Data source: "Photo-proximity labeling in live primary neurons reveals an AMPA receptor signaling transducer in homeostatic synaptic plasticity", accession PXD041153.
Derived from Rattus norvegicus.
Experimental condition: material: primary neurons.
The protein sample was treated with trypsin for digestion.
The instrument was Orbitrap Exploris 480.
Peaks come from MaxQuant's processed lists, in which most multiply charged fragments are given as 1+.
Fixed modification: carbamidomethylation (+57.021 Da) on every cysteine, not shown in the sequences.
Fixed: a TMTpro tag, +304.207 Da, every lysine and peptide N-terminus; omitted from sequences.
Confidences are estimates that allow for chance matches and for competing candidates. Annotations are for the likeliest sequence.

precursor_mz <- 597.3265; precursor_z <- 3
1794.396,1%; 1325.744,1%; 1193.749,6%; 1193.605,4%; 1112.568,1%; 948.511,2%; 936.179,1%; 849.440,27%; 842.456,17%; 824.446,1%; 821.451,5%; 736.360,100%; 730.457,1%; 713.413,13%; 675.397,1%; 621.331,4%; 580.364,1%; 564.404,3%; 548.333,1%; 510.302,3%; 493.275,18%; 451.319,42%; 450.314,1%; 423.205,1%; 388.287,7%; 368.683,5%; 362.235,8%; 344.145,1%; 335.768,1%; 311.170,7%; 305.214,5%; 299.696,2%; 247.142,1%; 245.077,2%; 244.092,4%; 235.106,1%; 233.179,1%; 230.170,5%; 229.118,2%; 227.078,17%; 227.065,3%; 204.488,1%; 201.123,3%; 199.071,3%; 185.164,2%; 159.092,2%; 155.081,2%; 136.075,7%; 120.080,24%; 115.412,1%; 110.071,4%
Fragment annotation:
y1 +K 451.319
y2 2+ +F 299.696
y3 +D 713.413
y4 +E 842.456
b1 +G 362.235
b2 +M 493.275
b3 +Q 621.331
b4 +D 736.360
b5 +L 849.440
b6 +V 948.511
y4-H2O 824.446
a5 821.451
internal DL-CO 201.123
internal ED-H2O 227.065
internal DL 229.118
internal QD 244.092
internal ED 245.077
internal VED 344.145
imm(F) 120.080
intact tag 305.214
Sequence: GMQDLVEDFK, 99%
Modified residues: only the fixed ones | Molecular formula: C67[13C]14H130N14[15N]4O24S | Cleavages seen: 9 of 9 | Taxon: Homo sapiens | Neutral mass: 1788.958 Da | Order taken from the database: none